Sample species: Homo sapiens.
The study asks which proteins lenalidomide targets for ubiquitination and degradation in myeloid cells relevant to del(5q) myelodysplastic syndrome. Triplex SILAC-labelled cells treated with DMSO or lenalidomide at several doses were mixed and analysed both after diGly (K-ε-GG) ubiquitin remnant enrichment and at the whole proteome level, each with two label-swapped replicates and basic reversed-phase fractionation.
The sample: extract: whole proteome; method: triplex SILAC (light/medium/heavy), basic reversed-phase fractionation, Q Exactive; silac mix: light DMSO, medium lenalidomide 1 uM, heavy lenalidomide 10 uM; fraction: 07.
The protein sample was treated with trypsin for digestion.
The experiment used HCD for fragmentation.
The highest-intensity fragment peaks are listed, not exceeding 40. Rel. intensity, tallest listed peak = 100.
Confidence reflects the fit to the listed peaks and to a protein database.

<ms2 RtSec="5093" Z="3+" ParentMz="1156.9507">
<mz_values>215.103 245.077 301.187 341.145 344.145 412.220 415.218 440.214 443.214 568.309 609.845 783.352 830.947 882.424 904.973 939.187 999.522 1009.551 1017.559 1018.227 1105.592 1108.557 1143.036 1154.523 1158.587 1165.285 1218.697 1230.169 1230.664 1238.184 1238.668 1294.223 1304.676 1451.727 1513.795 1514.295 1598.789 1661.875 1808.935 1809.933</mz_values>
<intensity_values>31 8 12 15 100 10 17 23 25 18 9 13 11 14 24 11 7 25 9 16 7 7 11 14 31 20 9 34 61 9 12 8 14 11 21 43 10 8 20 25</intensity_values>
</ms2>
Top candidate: VDEVPDGAVKPPTNKLPIFFFGTHETAFLGPK
Est. probability: 0.90
Theoretical neutral mass: 3467.8129 Da
Mass error: +5.0 ppm
Intensity explained: 77%
Bond coverage: 13 of 31
Source protein: PC4 and SFRS1-interacting protein (PSIP1, O75475)
Order not fixed by the main ion series: V1-D2, P5-A8, P11-L16, P17-I18, F21-T23, H24-L29, G30-P31
Peak identities:
215.10 b2
245.08 internal DE
301.19 y3
341.15 internal PDGA
344.15 b3
415.22 a4
440.21 internal PDGAV
443.21 b4
568.31 internal PDGAVK
783.35 b8
830.95 b16++
882.42 b9
904.97 y16++
999.52 y9
1009.55 b19++
1230.17 y22++
1230.66 y22++ isotope
1294.22 y23++
1304.68 y12
1451.73 y13
1513.80 y28++
1514.30 y28++ isotope
1598.79 y14
1661.88 b31++
1808.94 y16
1809.93 y16 isotope